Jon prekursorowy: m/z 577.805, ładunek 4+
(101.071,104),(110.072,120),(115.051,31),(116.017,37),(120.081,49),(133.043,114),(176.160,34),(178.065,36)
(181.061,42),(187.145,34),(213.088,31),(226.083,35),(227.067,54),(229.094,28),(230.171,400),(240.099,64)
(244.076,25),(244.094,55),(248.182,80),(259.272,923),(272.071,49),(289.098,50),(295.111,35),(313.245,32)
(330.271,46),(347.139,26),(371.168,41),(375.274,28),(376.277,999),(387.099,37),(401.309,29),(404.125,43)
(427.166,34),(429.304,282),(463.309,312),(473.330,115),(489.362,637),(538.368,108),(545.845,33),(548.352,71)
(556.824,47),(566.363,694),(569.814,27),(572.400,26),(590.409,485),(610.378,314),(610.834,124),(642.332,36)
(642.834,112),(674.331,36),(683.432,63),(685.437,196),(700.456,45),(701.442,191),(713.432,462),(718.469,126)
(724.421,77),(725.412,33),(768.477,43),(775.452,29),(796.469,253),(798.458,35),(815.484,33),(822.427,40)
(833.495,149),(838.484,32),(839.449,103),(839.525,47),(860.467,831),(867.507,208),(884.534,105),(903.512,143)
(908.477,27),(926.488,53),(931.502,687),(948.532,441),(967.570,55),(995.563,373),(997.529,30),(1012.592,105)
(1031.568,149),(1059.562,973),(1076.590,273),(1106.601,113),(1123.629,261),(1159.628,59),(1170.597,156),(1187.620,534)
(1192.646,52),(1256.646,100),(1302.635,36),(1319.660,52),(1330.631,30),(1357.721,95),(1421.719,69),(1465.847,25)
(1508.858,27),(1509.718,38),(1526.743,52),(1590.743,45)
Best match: K[TMT6plex]AHFM[Oxidation]AQQC[Carbamidomethyl]QDQTLK[TMT6plex]
Assignment confidence: firm
Molecular formula: C93[13C]8H164N26[15N]2O29S2 | Calculated mass: 2307.1870 Da | Explained intensity: 67% | Bond coverage: 13 of 14 | Source protein: Uncharacterized protein YuzM (yuzM, C0H3R1) | Position in protein: 35-49
Peaks accounted for: 101.071 Q immonium, 110.072 H immonium, 120.081 F immonium, 133.043 C(cam) immonium, 230.171 cleaved tag, 244.094 int QD, 289.098 int QC[Carbamidomethyl], 295.111 int FM[Oxidation], 330.271 a1, 347.139 int M[Oxidation]AQ, 376.277 y1, 401.309 a2, 404.125 int C[Carbamidomethyl]QD, 429.304 b2, 489.362 y2, 538.368 a3, 548.352 b3-H2O, 566.363 b3, 572.400 y3-H2O, 590.409 y3, 674.331 b9^2, 685.437 a4, 700.456 y4-H2O, 701.442 y4-NH3, 713.432 b4, 718.469 y4, 796.469 b5-CH4SO, 815.484 y5-H2O, 833.495 y5, 860.467 b5, 867.507 b6-CH4SO, 903.512 a6, 931.502 b6, 995.563 b7-CH4SO, 1031.568 a7, 1059.562 b7, 1123.629 b8-CH4SO, 1159.628 a8, 1170.597 b8-NH3, 1187.620 b8, 1330.631 b9-NH3, 1526.743 b11-CH4SO, 1590.743 b11

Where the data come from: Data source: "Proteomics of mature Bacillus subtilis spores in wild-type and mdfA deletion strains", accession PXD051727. The sample derives from Bacillus subtilis PY79. Experimental condition: strain: PY79; material: mature spores; extract: high pH reversed-phase peptide fraction; fraction: 4. Protein digestion was performed with trypsin. MS instrument: Orbitrap Fusion.